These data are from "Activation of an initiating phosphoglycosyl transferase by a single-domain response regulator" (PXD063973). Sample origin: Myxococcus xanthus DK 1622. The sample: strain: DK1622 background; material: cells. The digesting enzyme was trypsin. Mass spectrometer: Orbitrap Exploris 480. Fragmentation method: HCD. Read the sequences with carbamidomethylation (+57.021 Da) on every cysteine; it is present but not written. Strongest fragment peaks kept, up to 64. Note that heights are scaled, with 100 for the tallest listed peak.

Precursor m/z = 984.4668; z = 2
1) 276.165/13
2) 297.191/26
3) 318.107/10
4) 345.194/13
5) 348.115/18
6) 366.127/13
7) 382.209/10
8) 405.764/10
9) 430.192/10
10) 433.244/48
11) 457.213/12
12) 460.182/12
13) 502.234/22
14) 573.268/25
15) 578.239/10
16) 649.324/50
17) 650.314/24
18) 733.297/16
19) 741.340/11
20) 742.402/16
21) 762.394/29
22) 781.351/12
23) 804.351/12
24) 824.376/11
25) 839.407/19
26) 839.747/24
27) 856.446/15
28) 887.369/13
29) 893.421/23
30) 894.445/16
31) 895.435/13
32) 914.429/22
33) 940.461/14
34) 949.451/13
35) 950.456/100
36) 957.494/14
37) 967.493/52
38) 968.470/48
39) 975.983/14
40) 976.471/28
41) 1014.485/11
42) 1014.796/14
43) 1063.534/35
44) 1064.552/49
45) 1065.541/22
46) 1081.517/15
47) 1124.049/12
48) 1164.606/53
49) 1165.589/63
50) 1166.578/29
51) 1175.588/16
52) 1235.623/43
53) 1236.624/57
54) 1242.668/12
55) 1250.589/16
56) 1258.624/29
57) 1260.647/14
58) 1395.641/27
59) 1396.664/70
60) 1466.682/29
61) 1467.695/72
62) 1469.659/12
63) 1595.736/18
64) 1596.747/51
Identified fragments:
- y9+, 950.456
- y12+ isotope, 1236.624
- y11+, 1164.606
- y6+, 649.324
- y4+, 433.244
- y12+, 1235.623
- y10+, 1063.534
- y14+, 1466.682
- y7+, 762.394
- y13+, 1395.641
- b6+, 573.268
- b5+, 502.234
- y15+, 1595.736
- b7+, 733.297
- b9-H2O+, 887.369
- b8+, 804.351
Interpretation: ALGMEACATLGMLSESQAK
Certainty: confident, 99%
Molecular formula: C80H138N22O29S3
Theoretical neutral mass: 1966.9162 Da
Precursor error: +1.4 ppm
Intensity explained: 35%
Cleavages seen: 10 of 18
Source protein: Biotin synthase (bioB, Q1DCV9)
Precursor neutral mass: 1966.919 Da
Order not fixed by the main ion series: A1-M4, G11-M12, S14-E15, S16-K19